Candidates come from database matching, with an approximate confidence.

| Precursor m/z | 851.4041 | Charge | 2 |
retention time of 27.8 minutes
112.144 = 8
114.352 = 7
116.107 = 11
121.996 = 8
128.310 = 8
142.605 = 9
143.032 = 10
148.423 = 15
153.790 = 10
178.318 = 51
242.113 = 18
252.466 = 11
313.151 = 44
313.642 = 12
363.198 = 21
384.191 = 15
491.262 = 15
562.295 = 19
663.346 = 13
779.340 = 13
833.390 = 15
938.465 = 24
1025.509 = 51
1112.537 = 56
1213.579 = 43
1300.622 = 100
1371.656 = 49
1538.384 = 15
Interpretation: SATAASTSSFQTAQTSR (confidence 99%)
Calculated mass: 1700.7966 Da | Bonds covered: 10 of 16 | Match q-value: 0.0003 | Protein match: GAF domain-containing protein (FGENESH: predicted gene_2.570, A0A0K3CAH2) | Position in protein: 53-69 | Protein's organism: Rhodotorula toruloides | Neutral mass: 1700.794 Da | Order not shown by the fragments: S1-A4, F10-Q11, T15-R17
Peak assignments: 363.198 = y3, 491.262 = y4, 562.295 = y5, 663.346 = y6, 938.465 = y8, 1025.509 = y9, 1112.537 = y10, 1213.579 = y11, 1300.622 = y12, 1371.656 = y13, 242.113 = b3-H2O, 313.151 = b4-H2O, 384.191 = b5-H2O

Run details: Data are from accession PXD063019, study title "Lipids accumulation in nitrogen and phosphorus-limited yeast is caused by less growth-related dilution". Species listed for the study: Yarrowia lipolytica and Rhodotorula toruloides. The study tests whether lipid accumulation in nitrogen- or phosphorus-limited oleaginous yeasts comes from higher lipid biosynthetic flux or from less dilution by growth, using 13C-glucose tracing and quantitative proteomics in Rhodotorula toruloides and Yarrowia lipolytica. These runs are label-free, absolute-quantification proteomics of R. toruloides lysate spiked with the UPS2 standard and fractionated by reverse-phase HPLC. Enzymatic digestion was performed using trypsin. Fragmented using HCD.